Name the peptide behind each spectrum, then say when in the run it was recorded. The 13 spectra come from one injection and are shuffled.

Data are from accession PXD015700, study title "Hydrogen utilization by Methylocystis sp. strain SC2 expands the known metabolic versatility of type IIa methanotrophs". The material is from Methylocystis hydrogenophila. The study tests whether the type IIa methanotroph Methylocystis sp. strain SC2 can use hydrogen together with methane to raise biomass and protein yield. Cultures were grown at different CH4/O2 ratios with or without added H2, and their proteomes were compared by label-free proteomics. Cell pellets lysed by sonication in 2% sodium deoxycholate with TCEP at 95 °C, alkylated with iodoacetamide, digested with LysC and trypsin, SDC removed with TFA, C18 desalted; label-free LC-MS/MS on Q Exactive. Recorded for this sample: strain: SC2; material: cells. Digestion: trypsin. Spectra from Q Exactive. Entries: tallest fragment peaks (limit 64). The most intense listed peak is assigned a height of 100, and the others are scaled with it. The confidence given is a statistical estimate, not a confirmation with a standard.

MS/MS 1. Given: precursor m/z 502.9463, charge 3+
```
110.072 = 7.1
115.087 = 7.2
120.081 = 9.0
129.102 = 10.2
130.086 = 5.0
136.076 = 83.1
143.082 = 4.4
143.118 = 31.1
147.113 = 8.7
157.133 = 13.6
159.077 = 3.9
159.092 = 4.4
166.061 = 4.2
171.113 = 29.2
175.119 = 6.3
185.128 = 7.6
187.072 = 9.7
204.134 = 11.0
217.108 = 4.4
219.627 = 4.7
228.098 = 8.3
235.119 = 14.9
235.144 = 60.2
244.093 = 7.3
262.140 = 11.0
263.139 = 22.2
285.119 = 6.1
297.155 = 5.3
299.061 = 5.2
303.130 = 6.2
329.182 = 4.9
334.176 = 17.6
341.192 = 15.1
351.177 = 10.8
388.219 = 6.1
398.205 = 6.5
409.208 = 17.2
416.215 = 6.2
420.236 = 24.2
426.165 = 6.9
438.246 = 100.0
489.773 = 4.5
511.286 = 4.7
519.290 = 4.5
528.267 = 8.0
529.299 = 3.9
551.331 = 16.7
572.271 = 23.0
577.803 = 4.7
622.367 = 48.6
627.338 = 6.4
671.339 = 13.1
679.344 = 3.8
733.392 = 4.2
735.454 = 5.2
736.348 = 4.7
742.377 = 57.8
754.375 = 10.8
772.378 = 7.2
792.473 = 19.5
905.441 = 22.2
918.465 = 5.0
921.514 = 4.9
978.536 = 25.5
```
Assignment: LGSTGIGEGIAIPHGK (0.99)
Peak labels: y1 at 147.113, y2 at 204.134, y3 at 341.192, y4 at 438.246, y4++ at 219.627, y5 at 551.331, y6 at 622.367, y7 at 735.454, y8 at 792.473, y9 at 921.514, y10 at 978.536, y10++ at 489.773, b2 at 171.113, b5 at 416.215, b6 at 529.299, b9 at 772.378, y1-H2O at 129.102, y1-NH3 at 130.086, y4-H2O at 420.236, b5-H2O at 398.205, b6-H2O at 511.286, b9-H2O at 754.375, a2 at 143.118, a5 at 388.219, internal-IA-CO at 157.133, internal-TG at 159.077, internal-IA at 185.128, internal-GE at 187.072, internal-PH at 235.119, internal-GEG at 244.093, internal-GSTG at 303.130, internal-TGIG at 329.182, Imm-H at 110.072
Apparently also in the isolation window: VYAVYFDK, charge 2, m/z 502.76; its peaks: y2 at 262.140, b2 at 263.139, b3 at 334.176, y3 at 409.208, y4 at 572.271, y5 at 671.339, y6 at 742.377, y7 at 905.441
tR = 55.9 min

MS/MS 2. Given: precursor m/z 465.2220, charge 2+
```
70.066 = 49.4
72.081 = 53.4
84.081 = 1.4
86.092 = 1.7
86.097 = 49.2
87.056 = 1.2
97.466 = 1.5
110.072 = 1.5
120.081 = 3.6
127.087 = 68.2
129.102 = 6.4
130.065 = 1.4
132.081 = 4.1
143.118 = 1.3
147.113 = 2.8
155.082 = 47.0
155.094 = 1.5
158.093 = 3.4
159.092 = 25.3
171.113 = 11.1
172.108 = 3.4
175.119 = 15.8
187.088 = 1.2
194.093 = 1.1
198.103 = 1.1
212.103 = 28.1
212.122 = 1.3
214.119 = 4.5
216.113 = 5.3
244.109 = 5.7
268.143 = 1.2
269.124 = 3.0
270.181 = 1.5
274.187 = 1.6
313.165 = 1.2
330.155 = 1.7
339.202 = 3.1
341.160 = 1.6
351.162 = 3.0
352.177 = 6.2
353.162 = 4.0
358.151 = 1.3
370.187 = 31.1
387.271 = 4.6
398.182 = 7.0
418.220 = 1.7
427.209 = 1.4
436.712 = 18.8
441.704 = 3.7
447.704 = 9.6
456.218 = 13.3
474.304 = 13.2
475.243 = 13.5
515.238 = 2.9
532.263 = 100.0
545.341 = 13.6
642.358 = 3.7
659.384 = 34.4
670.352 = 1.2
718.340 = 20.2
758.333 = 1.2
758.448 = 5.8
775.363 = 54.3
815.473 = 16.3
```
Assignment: GPGWGGGWR (0.99)
Peak labels: y1 at 175.119, y3 at 418.220, y4 at 475.243, y5 at 532.263, y6 at 718.340, y7 at 775.363, y8++ at 436.712, b2 at 155.082, b3 at 212.103, b4 at 398.182, y1-NH3 at 158.093, y5-NH3 at 515.238, y6-NH3++ at 351.162, y7-NH3 at 758.333, b3-H2O at 194.093, a2 at 127.087, a4 at 370.187, prec-H2O++ at 456.218, internal-GW-CO at 216.113, internal-GW at 244.109, internal-PGW at 341.160, internal-GWGG at 358.151, Imm-P at 70.066, Imm-W at 159.092
tR = 49.9 min

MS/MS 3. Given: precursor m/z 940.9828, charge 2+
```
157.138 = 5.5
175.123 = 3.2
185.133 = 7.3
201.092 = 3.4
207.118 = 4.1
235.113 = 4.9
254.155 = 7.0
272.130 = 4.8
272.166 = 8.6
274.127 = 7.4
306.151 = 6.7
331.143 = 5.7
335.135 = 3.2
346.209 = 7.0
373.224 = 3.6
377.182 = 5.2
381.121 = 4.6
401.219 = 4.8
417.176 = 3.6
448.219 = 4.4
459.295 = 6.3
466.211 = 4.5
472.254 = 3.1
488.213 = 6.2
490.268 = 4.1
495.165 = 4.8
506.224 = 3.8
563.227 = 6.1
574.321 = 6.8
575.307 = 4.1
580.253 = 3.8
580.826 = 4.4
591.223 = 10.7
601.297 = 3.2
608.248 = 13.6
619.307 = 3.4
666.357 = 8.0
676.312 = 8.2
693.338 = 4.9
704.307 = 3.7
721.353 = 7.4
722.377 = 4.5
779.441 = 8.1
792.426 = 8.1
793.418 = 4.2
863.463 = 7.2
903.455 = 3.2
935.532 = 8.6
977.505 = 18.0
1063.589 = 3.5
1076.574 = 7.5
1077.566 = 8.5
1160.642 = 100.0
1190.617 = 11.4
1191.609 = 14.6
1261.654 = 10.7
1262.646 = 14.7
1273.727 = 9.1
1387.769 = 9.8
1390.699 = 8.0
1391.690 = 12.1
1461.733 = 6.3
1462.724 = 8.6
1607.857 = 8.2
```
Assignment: IC(cam)GYNLPQGVISQLYR (0.99)
Peak labels: y5 at 666.357, y6 at 779.441, y8 at 935.532, y9 at 1063.589, y10 at 1160.642, y10++ at 580.826, y11 at 1273.727, y12 at 1387.769, y14 at 1607.857, b3 at 331.143, b5 at 608.248, b5-NH3 at 591.223, b6-NH3 at 704.307, a5 at 580.253, internal-GYN at 335.135, internal-C(cam)GY at 381.121, internal-GYNL at 448.219, internal-C(cam)GYN at 495.165
Apparently also in the isolation window: ALSFAEANVNAAFDLAQK, charge 2, m/z 940.48; its peaks: y3 at 346.209, y4 at 459.295, b5 at 490.268, y5 at 574.321, b6 at 619.307, y7 at 792.426, y8 at 863.463, b9 at 903.455, y9 at 977.505, y10 at 1076.574, y11 at 1190.617, y12 at 1261.654, y13 at 1390.699, y14 at 1461.733
tR = 94.9 min

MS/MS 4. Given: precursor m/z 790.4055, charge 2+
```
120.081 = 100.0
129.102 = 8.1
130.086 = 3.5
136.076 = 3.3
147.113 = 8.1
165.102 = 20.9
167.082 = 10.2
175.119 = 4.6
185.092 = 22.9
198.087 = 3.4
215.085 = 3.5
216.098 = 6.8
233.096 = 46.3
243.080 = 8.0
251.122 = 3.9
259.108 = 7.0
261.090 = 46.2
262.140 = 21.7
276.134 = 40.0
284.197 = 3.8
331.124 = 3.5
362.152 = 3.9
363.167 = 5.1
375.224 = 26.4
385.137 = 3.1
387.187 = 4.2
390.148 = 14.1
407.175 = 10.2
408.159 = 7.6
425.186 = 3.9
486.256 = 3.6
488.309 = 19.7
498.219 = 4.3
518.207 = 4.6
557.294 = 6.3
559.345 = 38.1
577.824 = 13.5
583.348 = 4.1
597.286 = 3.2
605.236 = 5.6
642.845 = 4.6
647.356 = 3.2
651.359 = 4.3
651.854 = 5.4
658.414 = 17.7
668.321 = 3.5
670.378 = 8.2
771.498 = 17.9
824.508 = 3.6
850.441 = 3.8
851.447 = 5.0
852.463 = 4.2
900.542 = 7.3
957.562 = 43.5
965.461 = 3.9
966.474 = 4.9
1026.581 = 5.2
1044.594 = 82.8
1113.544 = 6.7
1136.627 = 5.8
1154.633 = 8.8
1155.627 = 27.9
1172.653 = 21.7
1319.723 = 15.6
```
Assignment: EMFQSGELVALLDK (0.99)
Peak labels: y1 at 147.113, y2 at 262.140, y3 at 375.224, y4 at 488.309, y5 at 559.345, y6 at 658.414, y7 at 771.498, y8 at 900.542, y9 at 957.562, y10 at 1044.594, y11 at 1172.653, y12 at 1319.723, b2 at 261.090, b3 at 408.159, y1-H2O at 129.102, y1-NH3 at 130.086, y10-H2O at 1026.581, y11-H2O at 1154.633, y11-NH3 at 1155.627, y11-H2O++ at 577.824, y12-H2O++ at 651.359, y12-NH3++ at 651.854, b2-H2O at 243.080, b3-H2O at 390.148, b4-H2O at 518.207, b5-H2O at 605.236, a2 at 233.096, internal-QS-H2O at 198.087, internal-QS at 216.098, internal-FQ at 276.134, internal-LVA at 284.197, internal-FQS at 363.167, internal-SGEL at 387.187, internal-MFQ at 407.175, Imm-F at 120.081
tR = 101.8 min

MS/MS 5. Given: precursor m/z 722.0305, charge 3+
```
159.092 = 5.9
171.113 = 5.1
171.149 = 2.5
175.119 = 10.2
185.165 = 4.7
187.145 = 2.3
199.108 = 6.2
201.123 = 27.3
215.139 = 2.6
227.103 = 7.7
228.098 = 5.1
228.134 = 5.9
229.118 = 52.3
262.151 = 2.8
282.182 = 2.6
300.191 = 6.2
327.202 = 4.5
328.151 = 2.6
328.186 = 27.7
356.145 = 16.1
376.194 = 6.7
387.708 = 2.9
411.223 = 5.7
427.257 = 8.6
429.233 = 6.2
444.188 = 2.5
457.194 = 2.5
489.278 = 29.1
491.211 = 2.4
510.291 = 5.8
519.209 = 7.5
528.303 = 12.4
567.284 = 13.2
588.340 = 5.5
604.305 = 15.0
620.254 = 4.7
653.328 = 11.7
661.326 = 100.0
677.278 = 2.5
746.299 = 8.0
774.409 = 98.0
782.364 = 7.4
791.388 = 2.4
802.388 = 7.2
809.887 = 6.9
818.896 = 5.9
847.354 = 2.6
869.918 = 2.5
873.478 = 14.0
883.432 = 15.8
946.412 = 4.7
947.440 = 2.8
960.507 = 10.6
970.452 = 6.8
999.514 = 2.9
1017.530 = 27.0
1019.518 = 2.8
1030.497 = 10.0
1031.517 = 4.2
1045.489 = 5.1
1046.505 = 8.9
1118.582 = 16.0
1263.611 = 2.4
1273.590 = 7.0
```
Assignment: VEVVTPEEYTGSVIGDLNSR (0.99)
Peak labels: y1 at 175.119, y2 at 262.151, y3 at 376.194, y4 at 489.278, y5 at 604.305, y6 at 661.326, y7 at 774.409, y7++ at 387.708, y8 at 873.478, y9 at 960.507, y10 at 1017.530, y11 at 1118.582, y15++ at 818.896, b2 at 229.118, b3 at 328.186, b4 at 427.257, b5 at 528.303, b8 at 883.432, b9 at 1046.505, y10-H2O at 999.514, y15-H2O++ at 809.887, b5-H2O at 510.291, b12-H2O at 1273.590, a2 at 201.123, a3 at 300.191, internal-IG at 171.113, internal-TP at 199.108, internal-PE at 227.103, internal-LN at 228.134, internal-TPE at 328.151, internal-PEE at 356.145, internal-EVVT at 429.233, internal-TPEE at 457.194, internal-PEEY at 519.209, internal-PEEYT at 620.254, internal-PEEYTG at 677.278
tR = 87.4 min

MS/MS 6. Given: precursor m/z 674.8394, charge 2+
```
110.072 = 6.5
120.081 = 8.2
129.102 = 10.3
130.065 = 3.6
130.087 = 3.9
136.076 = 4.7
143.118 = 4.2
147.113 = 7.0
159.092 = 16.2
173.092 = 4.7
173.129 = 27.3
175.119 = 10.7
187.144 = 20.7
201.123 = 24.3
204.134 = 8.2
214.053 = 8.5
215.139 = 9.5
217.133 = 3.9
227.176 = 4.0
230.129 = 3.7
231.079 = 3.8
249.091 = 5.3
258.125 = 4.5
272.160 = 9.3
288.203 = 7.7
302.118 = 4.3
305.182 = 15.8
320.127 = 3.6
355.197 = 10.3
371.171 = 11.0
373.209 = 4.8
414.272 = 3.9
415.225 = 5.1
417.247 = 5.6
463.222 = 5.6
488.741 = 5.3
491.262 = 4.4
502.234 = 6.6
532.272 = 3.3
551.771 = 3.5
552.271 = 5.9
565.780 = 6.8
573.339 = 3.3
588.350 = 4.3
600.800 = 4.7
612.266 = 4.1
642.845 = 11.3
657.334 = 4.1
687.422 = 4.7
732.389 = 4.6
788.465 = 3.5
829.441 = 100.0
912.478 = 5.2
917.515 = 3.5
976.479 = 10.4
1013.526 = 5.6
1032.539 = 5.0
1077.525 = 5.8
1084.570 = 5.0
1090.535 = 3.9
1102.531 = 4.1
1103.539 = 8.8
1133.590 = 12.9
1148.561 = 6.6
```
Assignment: SLATM(ox)PSLDELR (0.99)
Peak labels: y1 at 175.119, y2 at 288.203, y3 at 417.247, y4 at 532.272, y6 at 732.389, y7 at 829.441, y7++ at 415.225, y8 at 976.479, y8++ at 488.741, y9 at 1077.525, y10 at 1148.561, b2 at 201.123, b3 at 272.160, b4 at 373.209, y8-CH4SO at 912.478, y9-CH4SO at 1013.526, y10-CH4SO at 1084.570, y10-H2O++ at 565.780, b4-H2O at 355.197, b5-H2O at 502.234, a2 at 173.129, prec-CH4SO++ at 642.845, internal-AT at 173.092, internal-TM(ox)-H2O at 231.079, internal-TM(ox) at 249.091, internal-ATM(ox)-H2O at 302.118, internal-ATM(ox) at 320.127
tR = 61.4 min

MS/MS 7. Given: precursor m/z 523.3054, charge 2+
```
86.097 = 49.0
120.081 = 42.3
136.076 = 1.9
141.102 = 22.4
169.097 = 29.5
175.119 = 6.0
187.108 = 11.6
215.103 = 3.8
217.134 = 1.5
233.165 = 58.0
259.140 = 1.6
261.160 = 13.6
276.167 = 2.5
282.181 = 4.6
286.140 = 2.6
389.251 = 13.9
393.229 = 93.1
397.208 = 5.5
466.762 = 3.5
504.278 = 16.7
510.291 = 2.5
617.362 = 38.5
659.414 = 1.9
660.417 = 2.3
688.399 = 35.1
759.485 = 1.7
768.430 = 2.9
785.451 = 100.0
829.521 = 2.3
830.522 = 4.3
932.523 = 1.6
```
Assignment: IFPALDITR (0.99)
Peak labels: y1 at 175.119, y2 at 276.167, y3 at 389.251, y4 at 504.278, y5 at 617.362, y6 at 688.399, y7 at 785.451, y7++ at 393.229, y8 at 932.523, y8++ at 466.762, b2 at 261.160, y2-NH3 at 259.140, y7-NH3 at 768.430, a2 at 233.165, internal-PA-CO at 141.102, internal-PA at 169.097, internal-PAL at 282.181, internal-PALD at 397.208, internal-PALDI at 510.291, Imm-L/I at 86.097, Imm-F at 120.081
tR = 79.0 min

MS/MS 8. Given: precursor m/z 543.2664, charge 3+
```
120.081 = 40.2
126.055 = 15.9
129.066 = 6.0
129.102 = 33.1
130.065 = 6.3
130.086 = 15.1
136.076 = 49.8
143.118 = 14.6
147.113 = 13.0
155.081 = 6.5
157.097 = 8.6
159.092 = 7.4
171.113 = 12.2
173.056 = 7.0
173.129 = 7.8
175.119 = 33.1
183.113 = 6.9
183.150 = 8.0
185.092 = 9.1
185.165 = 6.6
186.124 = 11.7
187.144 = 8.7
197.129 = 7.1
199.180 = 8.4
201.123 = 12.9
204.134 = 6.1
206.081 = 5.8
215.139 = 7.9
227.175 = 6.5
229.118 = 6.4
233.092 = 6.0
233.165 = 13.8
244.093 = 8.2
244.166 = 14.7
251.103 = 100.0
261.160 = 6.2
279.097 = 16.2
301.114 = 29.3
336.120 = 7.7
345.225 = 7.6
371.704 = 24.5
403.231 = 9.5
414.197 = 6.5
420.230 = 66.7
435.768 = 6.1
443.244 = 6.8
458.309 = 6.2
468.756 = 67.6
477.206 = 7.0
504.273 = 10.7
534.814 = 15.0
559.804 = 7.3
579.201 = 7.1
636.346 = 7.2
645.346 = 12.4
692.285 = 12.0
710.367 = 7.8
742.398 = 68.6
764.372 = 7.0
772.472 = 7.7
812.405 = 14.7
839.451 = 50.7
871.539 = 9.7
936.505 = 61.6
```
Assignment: DYGDQLPPPGLYHR (0.99)
Peak labels: y1 at 175.119, y5 at 645.346, y6 at 742.398, y6++ at 371.704, y7 at 839.451, y7++ at 420.230, y8 at 936.505, y8++ at 468.756, b2 at 279.097, b3 at 336.120, b5 at 579.201, b6 at 692.285, a2 at 251.103, internal-GL-CO at 143.118, internal-PG at 155.081, internal-GL at 171.113, internal-GD at 173.056, internal-DQ at 244.093, internal-GDQ at 301.114, internal-GDQL at 414.197, Imm-Y at 136.076
tR = 56.7 min

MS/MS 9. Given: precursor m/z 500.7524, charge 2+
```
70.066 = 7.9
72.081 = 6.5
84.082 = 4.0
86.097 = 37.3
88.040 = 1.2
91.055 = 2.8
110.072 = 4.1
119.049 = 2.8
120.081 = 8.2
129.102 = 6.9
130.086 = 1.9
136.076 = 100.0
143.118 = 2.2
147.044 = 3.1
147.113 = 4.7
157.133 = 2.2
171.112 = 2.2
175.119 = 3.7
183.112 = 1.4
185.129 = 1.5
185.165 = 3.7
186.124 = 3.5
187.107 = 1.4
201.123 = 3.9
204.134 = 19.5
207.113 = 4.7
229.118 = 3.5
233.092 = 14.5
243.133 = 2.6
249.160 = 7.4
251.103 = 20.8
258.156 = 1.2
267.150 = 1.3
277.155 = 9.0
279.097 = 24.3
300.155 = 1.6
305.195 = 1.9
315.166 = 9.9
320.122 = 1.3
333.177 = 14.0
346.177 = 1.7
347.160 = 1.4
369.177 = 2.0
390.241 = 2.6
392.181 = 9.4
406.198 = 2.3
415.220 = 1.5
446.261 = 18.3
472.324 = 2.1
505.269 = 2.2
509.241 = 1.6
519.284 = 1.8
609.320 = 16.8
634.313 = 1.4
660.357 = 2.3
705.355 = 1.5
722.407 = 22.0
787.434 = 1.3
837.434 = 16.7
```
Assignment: YDLYLEGK (0.99)
Peak labels: y1 at 147.113, y2 at 204.134, y3 at 333.177, y4 at 446.261, y5 at 609.320, y6 at 722.407, y7 at 837.434, b2 at 279.097, b3 at 392.181, y1-H2O at 129.102, y1-NH3 at 130.086, y2-H2O at 186.124, y2-NH3 at 187.107, y3-H2O at 315.166, a2 at 251.103, internal-DL-CO at 201.123, internal-DL at 229.118, internal-LE at 243.133, internal-LY-CO at 249.160, internal-LY at 277.155, internal-LEG at 300.155, internal-LYL at 390.241, internal-YLE at 406.198, internal-DLYL at 505.269, internal-LYLE at 519.284, Imm-K-NH3 at 84.082, Imm-L/I at 86.097, Imm-D at 88.040, Imm-Y at 136.076
tR = 53.0 min

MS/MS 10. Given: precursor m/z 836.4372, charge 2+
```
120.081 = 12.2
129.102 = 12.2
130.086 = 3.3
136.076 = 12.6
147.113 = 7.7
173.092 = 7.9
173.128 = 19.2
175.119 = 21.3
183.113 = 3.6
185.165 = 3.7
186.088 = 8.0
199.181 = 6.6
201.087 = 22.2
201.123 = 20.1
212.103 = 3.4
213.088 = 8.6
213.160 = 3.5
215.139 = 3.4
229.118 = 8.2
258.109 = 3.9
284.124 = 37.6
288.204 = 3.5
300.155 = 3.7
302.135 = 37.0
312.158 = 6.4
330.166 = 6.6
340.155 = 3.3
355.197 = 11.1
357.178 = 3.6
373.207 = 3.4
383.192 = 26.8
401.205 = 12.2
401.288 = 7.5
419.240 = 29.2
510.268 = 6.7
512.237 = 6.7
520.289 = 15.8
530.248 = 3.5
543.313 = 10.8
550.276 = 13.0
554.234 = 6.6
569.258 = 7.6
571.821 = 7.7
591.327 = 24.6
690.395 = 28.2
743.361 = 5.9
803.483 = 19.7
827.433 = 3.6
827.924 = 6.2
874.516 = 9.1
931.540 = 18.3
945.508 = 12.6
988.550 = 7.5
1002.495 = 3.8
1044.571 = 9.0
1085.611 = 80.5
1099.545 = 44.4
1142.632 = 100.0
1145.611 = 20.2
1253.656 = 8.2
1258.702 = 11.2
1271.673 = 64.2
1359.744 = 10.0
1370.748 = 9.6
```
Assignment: AETVEGPGGAIVATPFR (0.99)
Peak labels: y1 at 175.119, y3 at 419.240, y4 at 520.289, y5 at 591.327, y6 at 690.395, y7 at 803.483, y8 at 874.516, y9 at 931.540, y10 at 988.550, y11 at 1085.611, y11++ at 543.313, y12 at 1142.632, y12++ at 571.821, y13 at 1271.673, y14 at 1370.748, b2 at 201.087, b3 at 302.135, b4 at 401.205, b5 at 530.248, b14 at 1253.656, b3-H2O at 284.124, b4-H2O at 383.192, b5-H2O at 512.237, b6-H2O at 569.258, a2 at 173.092, a4 at 373.207, prec-H2O++ at 827.433, prec-NH3++ at 827.924, internal-TV-CO at 173.128, internal-TV-H2O at 183.113, internal-IV-CO at 185.165, internal-GGA at 186.088, internal-TV at 201.123, internal-GPG at 212.103, internal-IV at 213.160, internal-VE at 229.118, internal-ETV-H2O at 312.158, internal-ETV at 330.166, Imm-F at 120.081
tR = 73.1 min

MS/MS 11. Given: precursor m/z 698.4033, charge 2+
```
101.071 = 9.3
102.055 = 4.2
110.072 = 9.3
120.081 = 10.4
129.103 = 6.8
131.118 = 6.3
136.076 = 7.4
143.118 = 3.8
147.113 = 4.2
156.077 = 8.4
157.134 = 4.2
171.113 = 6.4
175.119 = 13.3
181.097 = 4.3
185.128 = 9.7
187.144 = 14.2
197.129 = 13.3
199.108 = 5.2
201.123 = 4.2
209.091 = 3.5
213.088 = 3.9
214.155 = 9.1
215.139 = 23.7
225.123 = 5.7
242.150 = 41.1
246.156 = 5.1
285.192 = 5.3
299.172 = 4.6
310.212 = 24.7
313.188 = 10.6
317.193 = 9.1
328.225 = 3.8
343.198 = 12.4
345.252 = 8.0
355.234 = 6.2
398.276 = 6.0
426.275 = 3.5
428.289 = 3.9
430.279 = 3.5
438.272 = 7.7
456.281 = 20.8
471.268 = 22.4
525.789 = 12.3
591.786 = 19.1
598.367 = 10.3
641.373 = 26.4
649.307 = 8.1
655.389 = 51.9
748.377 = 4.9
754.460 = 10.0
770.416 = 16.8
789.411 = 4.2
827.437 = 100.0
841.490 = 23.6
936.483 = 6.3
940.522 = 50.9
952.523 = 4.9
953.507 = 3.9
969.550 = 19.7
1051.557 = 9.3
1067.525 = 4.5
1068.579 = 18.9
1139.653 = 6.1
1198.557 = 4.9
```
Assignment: LTIQIGDGPALAAR (0.99)
Peak labels: y1 at 175.119, y2 at 246.156, y3 at 317.193, y4 at 430.279, y6 at 598.367, y7 at 655.389, y8 at 770.416, y9 at 827.437, y10 at 940.522, y11 at 1068.579, b2 at 215.139, b3 at 328.225, b4 at 456.281, y11-NH3 at 1051.557, y11-H2O++ at 525.789, b2-H2O at 197.129, b3-H2O at 310.212, b4-H2O at 438.272, a2 at 187.144, a4 at 428.289, internal-IG-CO at 143.118, internal-AL-CO at 157.134, internal-IG at 171.113, internal-AL at 185.128, internal-IQ-CO at 214.155, internal-IQ at 242.150, internal-QIG at 299.172, internal-TIQ at 343.198, internal-IQI at 355.234, Imm-Q at 101.071
tR = 75.1 min

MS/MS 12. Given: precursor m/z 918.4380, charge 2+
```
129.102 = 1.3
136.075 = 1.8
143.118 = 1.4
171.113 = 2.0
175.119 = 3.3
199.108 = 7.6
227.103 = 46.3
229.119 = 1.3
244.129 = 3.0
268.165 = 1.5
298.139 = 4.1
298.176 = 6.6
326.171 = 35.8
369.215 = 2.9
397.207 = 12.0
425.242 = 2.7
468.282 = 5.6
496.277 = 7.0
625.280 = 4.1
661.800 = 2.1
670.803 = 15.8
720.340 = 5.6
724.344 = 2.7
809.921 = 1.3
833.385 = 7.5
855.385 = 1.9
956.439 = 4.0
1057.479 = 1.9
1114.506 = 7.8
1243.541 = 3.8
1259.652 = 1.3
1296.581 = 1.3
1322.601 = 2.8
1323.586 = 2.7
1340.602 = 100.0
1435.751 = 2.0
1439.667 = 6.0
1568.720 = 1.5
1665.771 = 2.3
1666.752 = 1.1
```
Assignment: VAPEVPEGTTMVSMTMR (0.99)
Peak labels: y1 at 175.119, y5 at 625.280, y6 at 724.344, y7 at 855.385, y8 at 956.439, y9 at 1057.479, y10 at 1114.506, y11 at 1243.541, y12 at 1340.602, y12++ at 670.803, y13 at 1439.667, y13++ at 720.340, y14 at 1568.720, y15 at 1665.771, y15++ at 833.385, b2 at 171.113, b3 at 268.165, b4 at 397.207, b5 at 496.277, y12-H2O at 1322.601, y12-NH3 at 1323.586, y12-H2O++ at 661.800, a2 at 143.118, a4 at 369.215, a5 at 468.282, internal-PE-CO at 199.108, internal-PE at 227.103, internal-EV at 229.119, internal-APE at 298.139, internal-PEV at 326.171
tR = 74.5 min

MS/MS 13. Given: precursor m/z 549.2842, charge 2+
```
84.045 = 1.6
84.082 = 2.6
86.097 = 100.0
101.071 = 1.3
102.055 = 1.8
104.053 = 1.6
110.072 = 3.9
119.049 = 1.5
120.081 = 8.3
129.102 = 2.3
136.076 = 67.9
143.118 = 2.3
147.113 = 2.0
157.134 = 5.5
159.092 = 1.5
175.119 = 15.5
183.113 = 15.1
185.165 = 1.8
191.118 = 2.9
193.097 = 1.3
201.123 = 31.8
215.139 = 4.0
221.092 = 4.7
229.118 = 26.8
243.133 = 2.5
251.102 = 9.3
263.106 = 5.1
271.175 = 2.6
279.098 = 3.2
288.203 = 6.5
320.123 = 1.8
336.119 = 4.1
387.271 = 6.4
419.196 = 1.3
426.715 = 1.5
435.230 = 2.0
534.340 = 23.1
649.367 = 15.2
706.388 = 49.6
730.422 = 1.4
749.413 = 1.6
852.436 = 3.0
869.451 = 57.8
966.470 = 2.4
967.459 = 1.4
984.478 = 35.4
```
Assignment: LDYGDFVLR (0.99)
Peak labels: y1 at 175.119, y2 at 288.203, y3 at 387.271, y4 at 534.340, y5 at 649.367, y6 at 706.388, y7 at 869.451, y7++ at 435.230, y8 at 984.478, b2 at 229.118, y2-NH3 at 271.175, y7-NH3++ at 426.715, y8-H2O at 966.470, y8-NH3 at 967.459, a2 at 201.123, internal-YG-CO at 193.097, internal-YG at 221.092, internal-DY-CO at 251.102, internal-DY at 279.098, internal-GDF at 320.123, internal-DYG at 336.119, internal-GDFV at 419.196, Imm-L/I at 86.097, Imm-F at 120.081, Imm-Y at 136.076
tR = 78.2 min